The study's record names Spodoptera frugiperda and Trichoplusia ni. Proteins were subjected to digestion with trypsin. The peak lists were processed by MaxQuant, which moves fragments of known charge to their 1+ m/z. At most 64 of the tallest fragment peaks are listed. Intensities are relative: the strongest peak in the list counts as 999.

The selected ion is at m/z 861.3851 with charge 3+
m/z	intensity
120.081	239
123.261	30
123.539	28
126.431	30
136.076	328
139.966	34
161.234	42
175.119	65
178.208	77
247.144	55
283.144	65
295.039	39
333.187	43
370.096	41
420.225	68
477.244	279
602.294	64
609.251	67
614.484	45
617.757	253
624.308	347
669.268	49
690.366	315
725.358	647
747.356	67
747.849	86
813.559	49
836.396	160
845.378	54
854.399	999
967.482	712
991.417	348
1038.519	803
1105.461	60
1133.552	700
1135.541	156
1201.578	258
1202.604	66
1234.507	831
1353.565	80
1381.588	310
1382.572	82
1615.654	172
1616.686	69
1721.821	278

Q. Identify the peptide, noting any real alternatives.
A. GGETTRMEENEFYAIETFGSTGR, very high, 99%

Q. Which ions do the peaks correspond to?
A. 120.08 [immonium F], 136.08 [immonium Y], 175.12 [y1], 333.19 [y3], 420.23 [y4], 477.24 [y5], 602.29 [b6], 609.25 [b11-NH3++], 617.76 [b11++], 624.31 [y6], 725.36 [y7], 836.40 [y8-H2O], 854.40 [y8], 967.48 [y9], 991.42 [b9], 1038.52 [y10], 1105.46 [b10], 1201.58 [y11], 1234.51 [b11], 1381.59 [b12], 1615.65 [b14]

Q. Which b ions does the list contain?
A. b6, b9, b10, b11, b12 and b14.

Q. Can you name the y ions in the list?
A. y1, y3, y4, y5, y6, y7, y8, y9, y10 and y11.

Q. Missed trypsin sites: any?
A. Uncut after R6; total 1.